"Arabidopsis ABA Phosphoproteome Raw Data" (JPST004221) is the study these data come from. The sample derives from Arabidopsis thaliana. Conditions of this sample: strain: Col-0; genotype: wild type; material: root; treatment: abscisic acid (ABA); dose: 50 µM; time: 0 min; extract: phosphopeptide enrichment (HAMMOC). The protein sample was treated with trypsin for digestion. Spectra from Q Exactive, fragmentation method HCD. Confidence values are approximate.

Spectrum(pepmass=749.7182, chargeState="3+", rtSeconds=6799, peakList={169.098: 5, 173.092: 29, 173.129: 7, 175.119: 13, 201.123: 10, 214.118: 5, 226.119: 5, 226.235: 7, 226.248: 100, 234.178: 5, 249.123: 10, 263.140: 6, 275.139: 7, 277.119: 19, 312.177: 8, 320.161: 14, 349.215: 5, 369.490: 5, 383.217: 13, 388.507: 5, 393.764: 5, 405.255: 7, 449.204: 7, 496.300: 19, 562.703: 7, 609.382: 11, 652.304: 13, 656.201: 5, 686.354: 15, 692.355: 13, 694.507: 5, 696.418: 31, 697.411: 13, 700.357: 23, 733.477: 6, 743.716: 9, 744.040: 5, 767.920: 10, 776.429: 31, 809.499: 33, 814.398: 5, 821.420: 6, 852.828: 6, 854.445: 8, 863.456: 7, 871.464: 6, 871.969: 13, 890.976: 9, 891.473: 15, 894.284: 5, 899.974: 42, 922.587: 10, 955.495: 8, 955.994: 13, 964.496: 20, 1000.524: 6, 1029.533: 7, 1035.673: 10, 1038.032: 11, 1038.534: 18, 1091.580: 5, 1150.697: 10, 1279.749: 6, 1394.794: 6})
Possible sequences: {"TAFEGW(kyn)GTNEDLIISILAHR": 0.90}
PTMs: oxidation to kynurenine on W6 | Elemental formula: C100H155N27O32 | Monoisotopic mass: 2246.1331 Da | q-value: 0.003 | Organism: Arabidopsis thaliana | Order taken from the database: T1-A2, G7-N9
Ion assignments: b2 173.092 | IS-CO internal 173.129 | y1 175.119 | IS internal 201.123 | FE-CO internal 249.123 | FE internal 277.119 | y2 312.177 | b3 320.161 | y3 383.217 | y7++ 405.255 | b4 449.204 | y4 496.300 | y5 609.382 | y18+++ 692.355 | y6 696.418 | parent-H2O+++ 743.716 | parent-NH3+++ 744.040 | y14-NH3++ 767.920 | y14++ 776.429 | y7 809.499 | y15++ 871.464 | y16-H2O++ 890.976 | y16-NH3++ 891.473 | y16++ 899.974 | y8 922.587 | y17-H2O++ 955.495 | y17-NH3++ 955.994 | y17++ 964.496 | y18-NH3++ 1029.533 | y9 1035.673 | y18++ 1038.032 | y18++ M+1 1038.534 | y10 1150.697 | y11 1279.749